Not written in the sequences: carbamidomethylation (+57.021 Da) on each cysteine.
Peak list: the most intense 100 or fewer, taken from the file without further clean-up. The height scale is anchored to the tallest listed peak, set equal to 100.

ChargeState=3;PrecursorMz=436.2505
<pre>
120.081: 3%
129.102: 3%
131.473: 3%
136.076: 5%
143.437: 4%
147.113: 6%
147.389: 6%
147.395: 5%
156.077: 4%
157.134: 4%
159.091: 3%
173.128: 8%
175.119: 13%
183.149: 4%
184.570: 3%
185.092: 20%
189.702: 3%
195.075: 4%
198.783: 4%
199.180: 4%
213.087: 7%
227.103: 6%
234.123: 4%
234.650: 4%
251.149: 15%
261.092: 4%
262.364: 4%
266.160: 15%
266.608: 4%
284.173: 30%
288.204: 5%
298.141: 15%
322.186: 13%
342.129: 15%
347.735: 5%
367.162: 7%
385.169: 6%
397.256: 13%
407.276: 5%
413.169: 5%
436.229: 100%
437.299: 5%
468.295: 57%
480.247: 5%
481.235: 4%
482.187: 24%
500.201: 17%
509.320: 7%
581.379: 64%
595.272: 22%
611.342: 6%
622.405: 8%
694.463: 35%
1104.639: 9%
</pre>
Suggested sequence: DPEASILLALHK
Est. probability: 99%
Chemical formula: C59H99N15O18 | Explained intensity: 61% | Backbone bonds with an ion: 10 of 11 | Measured neutral mass: 1305.730 Da | Stretches of unproven order: D1-P2
Annotation: y(1) = 147.113, y(2) = 284.173, y(3) = 397.256, y(4) = 468.295, y(4)(2+) = 234.650, y(5) = 581.379, y(6) = 694.463, y(6)(2+) = 347.735, b(2) = 213.087, b(3) = 342.129, b(4) = 413.169, b(5) = 500.201, y(1)-H2O = 129.102, y(2)-H2O = 266.160, b(2)-H2O = 195.075, b(5)-H2O = 482.187, b(6)-H2O = 595.272, a(2) = 185.092, PE internal = 227.103, LH internal = 251.149, PEA internal = 298.141, ALH internal = 322.186, PEASIL internal = 611.342

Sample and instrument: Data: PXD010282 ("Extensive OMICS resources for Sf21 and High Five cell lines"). The study's record names Spodoptera frugiperda and Trichoplusia ni. Sample conditions: strain: High Five; material: cells; extract: tryptic peptides, high pH reversed-phase prefractionated; method: MaxQuant Andromeda peak list, HCD FTMS. The protease used was trypsin. The peak lists were processed by MaxQuant, which moves fragments of known charge to their 1+ m/z.